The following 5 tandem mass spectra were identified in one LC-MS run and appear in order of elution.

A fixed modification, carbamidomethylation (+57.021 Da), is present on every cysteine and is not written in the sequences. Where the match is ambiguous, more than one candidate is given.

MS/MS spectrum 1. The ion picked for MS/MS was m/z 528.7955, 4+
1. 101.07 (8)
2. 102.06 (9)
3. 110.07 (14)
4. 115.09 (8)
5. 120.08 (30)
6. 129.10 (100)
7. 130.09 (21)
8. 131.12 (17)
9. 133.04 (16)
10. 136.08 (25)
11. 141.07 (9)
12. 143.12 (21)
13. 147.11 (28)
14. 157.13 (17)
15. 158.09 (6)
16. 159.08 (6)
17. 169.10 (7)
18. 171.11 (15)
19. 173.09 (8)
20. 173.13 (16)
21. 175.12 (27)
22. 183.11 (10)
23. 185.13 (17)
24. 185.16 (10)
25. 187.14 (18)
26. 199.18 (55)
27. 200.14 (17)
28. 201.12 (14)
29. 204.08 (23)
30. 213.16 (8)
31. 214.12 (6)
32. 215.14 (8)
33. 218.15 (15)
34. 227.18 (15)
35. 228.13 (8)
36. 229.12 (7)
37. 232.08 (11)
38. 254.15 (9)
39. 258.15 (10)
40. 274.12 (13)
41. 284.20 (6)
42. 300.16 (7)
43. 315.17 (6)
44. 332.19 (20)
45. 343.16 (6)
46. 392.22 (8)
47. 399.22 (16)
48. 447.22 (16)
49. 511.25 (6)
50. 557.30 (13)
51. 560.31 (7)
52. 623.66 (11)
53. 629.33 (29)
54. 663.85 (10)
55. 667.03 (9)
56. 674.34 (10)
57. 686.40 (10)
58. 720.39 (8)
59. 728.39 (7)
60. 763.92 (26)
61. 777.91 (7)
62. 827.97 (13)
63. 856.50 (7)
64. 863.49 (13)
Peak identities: 147.11: y1 +K | 218.15: y2 +A | 332.19: y3 +N | 447.22: y4 +D | 560.31: y5 +I | 674.34: y6 +N | 763.92: y14(2+) | 827.97: y15(2+) +K | 863.49: y16(2+) +A | 629.33: y17(3+) +C | 667.03: y18(3+) +L | 227.18: b2 +IL | 129.10: y1-18 | 130.09: y1-17 | 200.14: y2-18 | 201.12: y2-17 | 315.17: y3-17 | 199.18: a2 | 343.16: int(NID) | 102.06: immonium E | 133.04: immonium C(cam)
Matches:
* ILCAKAENARLVVNIDNAK	0.99
Mods: only the fixed ones | Formula: C90H158N28O28S | Intensity explained: 47% | Source protein: Keratin, type I cuticular Ha4 (KRT34, O76011)

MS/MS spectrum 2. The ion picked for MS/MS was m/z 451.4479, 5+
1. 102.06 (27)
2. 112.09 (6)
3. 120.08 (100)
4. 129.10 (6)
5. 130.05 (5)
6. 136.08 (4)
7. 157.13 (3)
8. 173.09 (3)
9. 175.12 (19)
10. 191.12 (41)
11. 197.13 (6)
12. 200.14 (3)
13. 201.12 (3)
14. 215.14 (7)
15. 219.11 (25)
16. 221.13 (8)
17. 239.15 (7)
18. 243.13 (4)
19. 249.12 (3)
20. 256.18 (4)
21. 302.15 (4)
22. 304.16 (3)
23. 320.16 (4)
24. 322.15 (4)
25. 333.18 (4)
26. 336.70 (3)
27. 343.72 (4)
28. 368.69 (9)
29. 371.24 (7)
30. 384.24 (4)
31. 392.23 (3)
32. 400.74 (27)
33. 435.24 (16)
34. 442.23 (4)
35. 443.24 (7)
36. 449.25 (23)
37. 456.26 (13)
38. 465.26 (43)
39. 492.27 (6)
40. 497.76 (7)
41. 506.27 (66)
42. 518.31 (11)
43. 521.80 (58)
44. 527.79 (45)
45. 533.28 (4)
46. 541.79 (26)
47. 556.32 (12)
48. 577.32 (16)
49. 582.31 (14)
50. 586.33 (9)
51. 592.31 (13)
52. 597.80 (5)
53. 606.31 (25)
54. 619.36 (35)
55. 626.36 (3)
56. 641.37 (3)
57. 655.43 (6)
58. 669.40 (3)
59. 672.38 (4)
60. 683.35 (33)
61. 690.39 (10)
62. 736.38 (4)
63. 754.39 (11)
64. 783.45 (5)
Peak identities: 175.12: y1 +R | 304.16: y2 +E | 343.72: y5(2+) +LIR | 400.74: y6(2+) +N | 465.26: y7(2+) +E | 521.80: y8(2+) +L | 586.33: y9(2+) +E | 736.38: y12(2+) +DNA | 256.18: b2 +VR | 384.24: b3 +Q | 626.36: b5 +LE | 449.25: b7(2+) +RD | 506.27: b8(2+) +N | 541.79: b9(2+) +A | 606.31: b10(2+) +E | 443.24: y3-17 | 556.32: y4-17 | 669.40: y5-17 | 783.45: y6-17 | 392.23: y6-17(2+) | 456.26: y7-18(2+) | 577.32: y9-18(2+) | 239.15: b2-17 | 120.08: b2-17(2+) | 497.76: b8-17(2+) | 533.28: b9-17(2+) | 597.80: b10-17(2+) | 215.14: int(LE-28) | 243.13: int(LE) | 102.06: immonium E | 112.09: immonium R-17
Matches:
* VRQLERDNAELENLIRER	0.99
Mods: none | Formula: C93H161N33O32 | Intensity explained: 61%

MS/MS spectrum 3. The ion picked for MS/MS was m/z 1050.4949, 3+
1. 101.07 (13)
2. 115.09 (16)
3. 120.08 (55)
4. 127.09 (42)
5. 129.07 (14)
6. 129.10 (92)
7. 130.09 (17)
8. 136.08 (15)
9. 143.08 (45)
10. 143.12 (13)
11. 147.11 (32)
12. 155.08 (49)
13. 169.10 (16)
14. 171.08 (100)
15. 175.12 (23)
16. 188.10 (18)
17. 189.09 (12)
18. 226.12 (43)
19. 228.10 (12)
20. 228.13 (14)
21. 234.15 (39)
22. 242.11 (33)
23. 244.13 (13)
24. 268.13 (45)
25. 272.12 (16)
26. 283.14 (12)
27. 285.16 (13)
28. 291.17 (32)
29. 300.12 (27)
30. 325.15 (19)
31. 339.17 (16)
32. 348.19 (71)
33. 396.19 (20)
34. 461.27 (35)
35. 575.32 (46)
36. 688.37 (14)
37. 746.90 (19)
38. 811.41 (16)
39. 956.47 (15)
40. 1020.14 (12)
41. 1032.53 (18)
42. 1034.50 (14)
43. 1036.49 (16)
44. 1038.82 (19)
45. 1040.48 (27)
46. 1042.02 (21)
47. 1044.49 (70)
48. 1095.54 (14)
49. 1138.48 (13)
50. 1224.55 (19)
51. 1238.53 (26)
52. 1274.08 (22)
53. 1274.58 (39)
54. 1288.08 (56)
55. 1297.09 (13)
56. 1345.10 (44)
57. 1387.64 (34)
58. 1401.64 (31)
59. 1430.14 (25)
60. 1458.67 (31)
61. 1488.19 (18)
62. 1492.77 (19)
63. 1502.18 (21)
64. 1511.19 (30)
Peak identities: 147.11: y1 +K | 234.15: y2 +S | 291.17: y3 +G | 348.19: y4 +G | 461.27: y5 +L | 575.32: y6 +N | 746.90: y16(2+) | 1042.02: y24(2+) | 1138.48: b27(2+) | 1238.53: b29(2+) +SL | 1288.08: b30(2+) +V | 1345.10: b31(2+) +N | 1401.64: b32(2+) +L | 1430.14: b33(2+) +G | 1458.67: b34(2+) +G | 1502.18: b35(2+) +S | 129.10: y1-18 | 130.09: y1-17 | 1044.49: p-18(3+) | 228.13: int(LGG) | 285.16: int(NLG) | 120.08: immonium F
Matches:
* SGGGGGRFSSCGGGGGSFGAGGGFGSRSLVNLGGSK	0.90
Mods: only the fixed ones | Formula: C129H201N45O46S | Intensity explained: 45% | Source protein: Keratin, type II cytoskeletal 1 (KRT1, P04264)

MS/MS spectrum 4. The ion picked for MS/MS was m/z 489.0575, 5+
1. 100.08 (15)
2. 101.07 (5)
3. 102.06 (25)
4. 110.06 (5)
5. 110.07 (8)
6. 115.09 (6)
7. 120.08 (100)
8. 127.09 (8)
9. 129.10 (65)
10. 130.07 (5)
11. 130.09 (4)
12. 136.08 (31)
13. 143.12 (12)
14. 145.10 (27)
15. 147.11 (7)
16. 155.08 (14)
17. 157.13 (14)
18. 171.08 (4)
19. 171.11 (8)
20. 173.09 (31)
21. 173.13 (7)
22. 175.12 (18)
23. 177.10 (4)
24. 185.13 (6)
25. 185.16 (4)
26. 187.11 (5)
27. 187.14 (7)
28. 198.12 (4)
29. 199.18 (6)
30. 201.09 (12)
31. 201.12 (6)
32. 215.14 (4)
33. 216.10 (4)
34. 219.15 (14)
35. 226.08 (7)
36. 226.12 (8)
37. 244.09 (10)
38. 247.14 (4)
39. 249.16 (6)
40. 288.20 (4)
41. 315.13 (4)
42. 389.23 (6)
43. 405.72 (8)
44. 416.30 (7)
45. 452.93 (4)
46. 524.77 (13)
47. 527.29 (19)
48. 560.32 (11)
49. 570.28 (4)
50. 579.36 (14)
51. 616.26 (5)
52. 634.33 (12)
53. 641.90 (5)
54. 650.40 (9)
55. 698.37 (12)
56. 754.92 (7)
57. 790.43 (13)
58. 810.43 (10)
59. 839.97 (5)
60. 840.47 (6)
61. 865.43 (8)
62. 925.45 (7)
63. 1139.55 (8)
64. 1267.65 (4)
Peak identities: 147.11: y1 +K | 416.30: y3 +LR | 579.36: y4 +Y | 650.40: y5 +A | 810.43: y6 +C | 405.72: y6(2+) | 925.45: y7 +D | 1139.55: y9 +DV | 570.28: y9(2+) | 1267.65: y10 +K | 634.33: y10(2+) | 698.37: y11(2+) +K | 754.92: y12(2+) +L | 790.43: y13(2+) +A | 527.29: y13(3+) | 839.97: y14(2+) +V | 560.32: y14(3+) | 173.09: b2 +AT | 616.26: b6 | 129.10: y1-18 | 130.09: y1-17 | 155.08: b2-18 | 226.12: b3-18 | 145.10: a2 | 143.12: int(VA-28) | 157.13: int(AL-28) | 171.11: int(VA) | 185.13: int(AL) | 201.09: int(AE) | 216.10: int(EN-28) | 219.15: int(FV-28) | 226.08: int(EN-18) | 244.09: int(EN) | 247.14: int(FV) | 315.13: int(AEN) | 102.06: immonium E | 120.08: immonium F | 136.08: immonium Y | 840.47: y14(2+) isotope
Matches:
* ATAENEFVALKKDVDCAYLRK	0.99
Mods: only the fixed ones | Formula: C107H173N29O34S | Intensity explained: 77%

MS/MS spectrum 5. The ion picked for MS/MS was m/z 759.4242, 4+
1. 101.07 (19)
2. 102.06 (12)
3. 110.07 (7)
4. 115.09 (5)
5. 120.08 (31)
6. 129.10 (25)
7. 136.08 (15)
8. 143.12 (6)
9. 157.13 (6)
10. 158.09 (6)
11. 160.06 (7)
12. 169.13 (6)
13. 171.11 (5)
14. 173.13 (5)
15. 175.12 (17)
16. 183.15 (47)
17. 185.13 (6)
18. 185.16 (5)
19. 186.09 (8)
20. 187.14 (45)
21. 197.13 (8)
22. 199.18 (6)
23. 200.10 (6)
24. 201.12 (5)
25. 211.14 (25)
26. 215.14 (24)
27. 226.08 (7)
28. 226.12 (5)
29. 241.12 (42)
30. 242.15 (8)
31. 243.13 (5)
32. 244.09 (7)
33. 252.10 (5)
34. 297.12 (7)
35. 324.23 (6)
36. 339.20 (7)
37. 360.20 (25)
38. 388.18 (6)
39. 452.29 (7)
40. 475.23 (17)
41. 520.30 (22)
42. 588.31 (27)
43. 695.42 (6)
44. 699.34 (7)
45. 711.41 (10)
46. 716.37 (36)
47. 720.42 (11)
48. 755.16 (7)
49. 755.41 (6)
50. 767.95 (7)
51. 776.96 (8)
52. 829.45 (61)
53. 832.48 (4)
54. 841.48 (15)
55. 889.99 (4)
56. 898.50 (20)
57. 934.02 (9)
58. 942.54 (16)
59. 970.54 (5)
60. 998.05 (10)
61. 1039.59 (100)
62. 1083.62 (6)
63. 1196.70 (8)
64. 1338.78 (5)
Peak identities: 175.12: y1 +R | 360.20: y3 +NA | 475.23: y4 +D | 588.31: y5 +I | 716.37: y6 +Q | 829.45: y7 +L | 942.54: y8 +I | 1039.59: y9 +P | 520.30: y9(2+) | 215.14: b2 +TI | 970.54: b8 | 1083.62: b9 +I | 1196.70: b10 +I | 1338.78: b12 +AA | 720.42: b13(2+) +T | 776.96: b14(2+) +I | 841.48: b15(2+) +E | 898.50: b16(2+) +N | 934.02: b17(2+) +A | 998.05: b18(2+) +Q | 158.09: y1-17 | 699.34: y6-17 | 197.13: b2-18 | 711.41: b13-18(2+) | 767.95: b14-18(2+) | 832.48: b15-18(2+) | 889.99: b16-17(2+) | 187.14: a2 | 157.13: int(IA-28) | 183.15: int(PI-28) | 185.13: int(IA) | 186.09: int(NA) | 200.10: int(AQ) | 211.14: int(PI) | 226.08: int(EN-18) | 226.12: int(QP) | 242.15: int(LQ) | 243.13: int(IE) | 244.09: int(EN) | 324.23: int(PIL) | 339.20: int(QPI) | 452.29: int(QPIL) | 101.07: immonium Q | 102.06: immonium E
Matches:
* TIEDLRNKIIAATIENAQPILQIDNAR selected as M+1	0.90
Mods: none | Formula: C131H225N39O43 | Intensity explained: 78% | Source protein: Keratin, type I cytoskeletal 16 (KRT16, P08779)

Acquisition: Sample origin: Homo sapiens. Archaeological human dental calculus was analysed by shotgun proteomics to detect the milk whey protein beta-lactoglobulin as a direct, species-specific biomarker of dairy consumption. Individuals from many historic populations spanning the Bronze Age to the 19th century were surveyed. This dataset holds the Q Exactive runs of calculus extracts together with extraction and instrument blanks. Experimental condition: method: Q Exactive, nanoUPLC C18, data-dependent MS/MS; material: archaeological dental calculus; extract: FASP tryptic peptides. Peptides were produced with trypsin as the protease. MS2 fragmentation method: HCD.